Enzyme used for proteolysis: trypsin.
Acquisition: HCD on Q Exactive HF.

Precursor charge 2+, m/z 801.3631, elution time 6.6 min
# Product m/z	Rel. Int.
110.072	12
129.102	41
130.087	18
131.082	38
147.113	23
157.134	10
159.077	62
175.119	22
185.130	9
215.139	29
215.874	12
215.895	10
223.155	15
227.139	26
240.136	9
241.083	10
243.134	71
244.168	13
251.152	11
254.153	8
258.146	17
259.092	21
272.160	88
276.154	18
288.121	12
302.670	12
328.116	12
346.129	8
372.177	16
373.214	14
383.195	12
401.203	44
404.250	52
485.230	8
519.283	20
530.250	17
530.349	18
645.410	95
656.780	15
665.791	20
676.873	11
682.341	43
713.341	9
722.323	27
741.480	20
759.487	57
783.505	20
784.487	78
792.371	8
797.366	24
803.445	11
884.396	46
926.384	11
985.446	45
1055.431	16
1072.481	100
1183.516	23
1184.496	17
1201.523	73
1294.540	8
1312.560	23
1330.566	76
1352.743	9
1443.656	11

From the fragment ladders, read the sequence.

A neutral mass of 1600.712 Da follows from the precursor at m/z 801.3631 with charge 2+.

The y ions, taken from the C-terminus, build up from water plus a proton (19.018):
y1 147.113: +128.095 = K
y2 276.154: +129.041 = E
y3 404.250: +128.096 = K
y4 519.283: +115.033 = D
y5 682.341: +163.058 = Y
y6 797.366: +115.025 = D
y7 884.396: +87.030 = S
y8 985.446: +101.050 = T
y9 1072.481: +87.035 = S
y10 1201.523: +129.042 = E
y11 1330.566: +129.043 = E
y12 1443.656: +113.090 = L/I
Last y ion to MH+: 158.06 = possibly A + S, or G + T

The b ladder begins at 1.007 (a proton) and is read from the N-terminus:
b2 159.077: +158.070 = possibly A + S, or G + T
b3 272.160: +113.083 = L/I
b4 401.203: +129.043 = E
b5 530.250: +129.047 = E

From these steps alone: (158.070 Da)LEESTSDYDKEK. Each L may be isoleucine.

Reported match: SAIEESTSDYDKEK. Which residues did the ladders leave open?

The gap of 158.070 is SA, calculated 158.069.
The peptide's calculated mass is 1600.710 Da.

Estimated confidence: 99%
Fragment annotation: 1072.481 (y9) | 272.160 (b3) | 1330.566 (y11) | 1201.523 (y10) | 243.134 (IE internal) | 159.077 (b2) | 404.250 (y3) | 884.396 (y7) | 985.446 (y8) | 401.203 (b4) | 682.341 (y5) | 129.102 (y1-H2O) | 131.082 (a2) | 215.139 (IE-CO internal) | 722.323 (y12²⁺) | 797.366 (y6) | 1312.560 (y11-H2O) | 147.113 (y1) | 1183.516 (y10-H2O) | 259.092 (EE internal) | 519.283 (y4) | 665.791 (y11²⁺) | 276.154 (y2) | 130.087 (y1-NH3) | 530.250 (b5) | 258.146 (y2-H2O) | 1184.496 (y10-NH3) | 372.177 (IEE internal) | 656.780 (y11-H2O²⁺) | 244.168 (a3) | 383.195 (b4-H2O) | 1443.656 (y12) | 241.083 (EE-H2O internal) | 157.134 (AI-CO internal) | 185.130 (AI internal) | 254.153 (b3-H2O)